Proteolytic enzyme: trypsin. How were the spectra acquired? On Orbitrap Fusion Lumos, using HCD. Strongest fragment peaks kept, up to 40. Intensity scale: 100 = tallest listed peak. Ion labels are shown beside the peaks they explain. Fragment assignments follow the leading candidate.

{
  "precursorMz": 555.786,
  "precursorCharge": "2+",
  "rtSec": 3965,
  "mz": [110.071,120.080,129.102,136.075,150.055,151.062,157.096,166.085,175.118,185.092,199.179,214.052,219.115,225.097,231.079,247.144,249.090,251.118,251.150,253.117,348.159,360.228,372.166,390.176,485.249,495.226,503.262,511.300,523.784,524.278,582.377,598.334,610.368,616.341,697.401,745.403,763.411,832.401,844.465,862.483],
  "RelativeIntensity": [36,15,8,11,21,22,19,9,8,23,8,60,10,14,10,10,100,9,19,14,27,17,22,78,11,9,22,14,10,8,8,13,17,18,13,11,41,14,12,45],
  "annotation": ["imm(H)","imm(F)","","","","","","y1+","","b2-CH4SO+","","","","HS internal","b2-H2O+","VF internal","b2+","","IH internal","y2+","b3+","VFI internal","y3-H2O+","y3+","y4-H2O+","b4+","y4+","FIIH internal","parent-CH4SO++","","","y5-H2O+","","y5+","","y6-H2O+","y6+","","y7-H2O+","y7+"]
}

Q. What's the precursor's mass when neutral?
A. Applying (m/z − 1.00728) × 2 yields 1109.557 Da.

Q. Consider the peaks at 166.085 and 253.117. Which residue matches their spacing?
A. The peaks are 87.032 apart, matching serine (S) with residue mass 87.032.

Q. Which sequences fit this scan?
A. TM[Oxidation]VFIIHSF
How sure: 99%

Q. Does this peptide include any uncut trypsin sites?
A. No missed sites.

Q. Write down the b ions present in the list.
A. b2, b3 and b4.

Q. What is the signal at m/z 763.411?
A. The ion observed at m/z 763.411 is y6+. It represents the last 6 residues (FIIHSF), charge 1+.